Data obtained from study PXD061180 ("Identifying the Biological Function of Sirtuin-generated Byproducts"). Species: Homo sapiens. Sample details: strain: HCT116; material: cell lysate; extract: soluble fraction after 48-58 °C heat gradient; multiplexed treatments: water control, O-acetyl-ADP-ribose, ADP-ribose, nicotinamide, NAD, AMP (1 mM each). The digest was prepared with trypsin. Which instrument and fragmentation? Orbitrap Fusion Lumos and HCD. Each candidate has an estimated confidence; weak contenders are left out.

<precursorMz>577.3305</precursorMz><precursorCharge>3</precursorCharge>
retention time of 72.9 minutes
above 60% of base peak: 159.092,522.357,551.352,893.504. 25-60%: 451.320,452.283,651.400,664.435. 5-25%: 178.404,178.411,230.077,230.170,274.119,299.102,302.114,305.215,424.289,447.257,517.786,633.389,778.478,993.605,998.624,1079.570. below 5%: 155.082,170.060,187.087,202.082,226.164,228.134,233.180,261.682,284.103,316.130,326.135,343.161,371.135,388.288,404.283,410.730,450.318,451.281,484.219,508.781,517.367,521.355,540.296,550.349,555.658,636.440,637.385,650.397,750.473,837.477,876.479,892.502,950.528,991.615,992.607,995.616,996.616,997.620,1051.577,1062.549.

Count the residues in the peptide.
Its length is 9 residues.

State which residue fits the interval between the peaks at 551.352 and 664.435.
The interval measures 113.083 and matches leucine or isoleucine (L/I), residue mass 113.084.

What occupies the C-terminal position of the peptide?
It is lysine (K).

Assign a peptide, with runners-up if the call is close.
[TMTpro]-FVLNDWEAK[TMTpro] (0.99)

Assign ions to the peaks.
159.092  W immonium
202.082  int. ND-CO
226.164  y1²⁺
228.134  int. LN
230.077  int. ND
261.682  y2²⁺
274.119  int. DW-CO
302.114  int. DW
305.215  whole tag
316.130  int. WE
343.161  int. LND
410.730  y4-NH3²⁺
424.289  a1
451.320  y1
452.283  b1
522.357  y2
551.352  b2
633.389  y3-H2O
636.440  a3
651.400  y3
664.435  b3
778.478  b4
837.477  y4
876.479  b5-NH3
893.504  b5
1062.549  b6-NH3

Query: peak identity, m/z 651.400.
m/z 651.400 is labelled y3, which refers to the last 3 residues (EAK), charge 1+.